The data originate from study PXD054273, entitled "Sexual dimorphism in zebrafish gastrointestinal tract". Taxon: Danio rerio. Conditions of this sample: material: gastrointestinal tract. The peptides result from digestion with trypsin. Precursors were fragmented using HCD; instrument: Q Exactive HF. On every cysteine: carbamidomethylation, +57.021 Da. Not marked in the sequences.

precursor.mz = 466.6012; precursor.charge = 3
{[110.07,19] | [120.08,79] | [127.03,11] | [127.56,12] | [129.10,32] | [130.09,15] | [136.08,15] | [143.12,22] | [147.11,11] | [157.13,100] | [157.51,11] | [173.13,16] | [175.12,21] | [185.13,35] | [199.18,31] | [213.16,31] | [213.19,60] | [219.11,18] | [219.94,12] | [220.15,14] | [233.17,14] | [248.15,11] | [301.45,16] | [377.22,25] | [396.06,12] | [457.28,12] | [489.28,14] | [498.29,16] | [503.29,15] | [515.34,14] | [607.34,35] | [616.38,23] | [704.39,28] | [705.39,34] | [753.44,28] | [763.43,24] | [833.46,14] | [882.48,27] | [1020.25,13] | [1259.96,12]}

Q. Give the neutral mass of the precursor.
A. Neutral mass = 3 × (m/z − 1.00728) = 1396.782 Da.

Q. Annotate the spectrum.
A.
m/z 110.07: imm(H)
m/z 120.08: imm(F)
m/z 157.13: a2+
m/z 175.12: y1+
m/z 185.13: b2+
m/z 219.11: internal AF
m/z 377.22: y6++
m/z 489.28: y8-H2O++
m/z 498.29: y8++
m/z 515.34: y4+
m/z 607.34: y10++
m/z 616.38: y5+
m/z 753.44: y6+
m/z 882.48: y7+

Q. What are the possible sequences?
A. AIAFIEHTVLQR
P(correct): 99%

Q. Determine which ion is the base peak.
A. m/z 157.13 is identified as a2+, representing the first 2 residues (AI), charge 1+, minus CO.

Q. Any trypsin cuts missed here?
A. None.